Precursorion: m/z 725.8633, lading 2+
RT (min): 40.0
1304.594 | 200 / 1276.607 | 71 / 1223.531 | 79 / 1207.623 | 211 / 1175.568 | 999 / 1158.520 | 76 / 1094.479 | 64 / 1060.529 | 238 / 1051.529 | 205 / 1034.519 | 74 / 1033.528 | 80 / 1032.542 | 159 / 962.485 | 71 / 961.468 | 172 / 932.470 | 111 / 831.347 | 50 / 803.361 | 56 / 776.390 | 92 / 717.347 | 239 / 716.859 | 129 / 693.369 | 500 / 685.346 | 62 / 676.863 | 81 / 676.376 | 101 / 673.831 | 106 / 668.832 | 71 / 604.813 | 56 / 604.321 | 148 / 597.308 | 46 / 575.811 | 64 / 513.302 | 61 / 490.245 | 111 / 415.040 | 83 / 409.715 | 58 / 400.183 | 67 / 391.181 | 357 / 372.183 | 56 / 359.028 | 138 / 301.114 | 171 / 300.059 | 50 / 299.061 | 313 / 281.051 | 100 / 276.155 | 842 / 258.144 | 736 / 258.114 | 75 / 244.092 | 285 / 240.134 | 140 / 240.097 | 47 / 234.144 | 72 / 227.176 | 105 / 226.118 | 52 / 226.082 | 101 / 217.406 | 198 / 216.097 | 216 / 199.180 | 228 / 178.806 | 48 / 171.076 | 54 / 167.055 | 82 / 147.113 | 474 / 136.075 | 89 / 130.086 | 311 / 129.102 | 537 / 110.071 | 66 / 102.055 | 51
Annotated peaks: 102.055 E immonium | 129.102 y1-H2O+ | 130.086 y1-NH3+ | 136.075 Y immonium | 147.113 y1+ | 216.097 a2+ | 226.082 b2-H2O+ | 244.092 b2+ | 258.144 y2-H2O+ | 276.155 y2+ | 301.114 b3+ | 391.181 y3+ | 400.183 b4+ | 490.245 y4+ | 575.811 y9++ | 604.321 y10++ | 668.832 y11++ | 716.859 parent-H2O++ | 717.347 parent-NH3++ | 831.347 b7-NH3+ | 961.468 b8+ | 1032.542 a9+ | 1033.528 y8-H2O+ | 1034.519 y8-NH3+ | 1051.529 y8+ | 1060.529 b9+ | 1158.520 b10-NH3+ | 1175.568 b10+ | 1207.623 y10+ | 1276.607 a11+ | 1304.594 b11+
First choice: NEGVYRELVDEK [confident, 99%]
PTMs: none; Molecular formula: C62H99N17O23; Intensity explained: 69%; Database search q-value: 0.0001; Protein: Tudor domain-containing protein 3 (Tdrd3, Q91W18); Measured neutral mass: 1449.712 Da; Order taken from the database: Y5-L8

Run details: Species sampled: Mus musculus. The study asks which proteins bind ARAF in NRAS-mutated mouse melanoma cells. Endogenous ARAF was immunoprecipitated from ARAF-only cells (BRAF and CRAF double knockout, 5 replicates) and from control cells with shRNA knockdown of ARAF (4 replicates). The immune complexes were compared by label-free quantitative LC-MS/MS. Protease for the digest: trypsin. Setup: Q Exactive HF-X, HCD.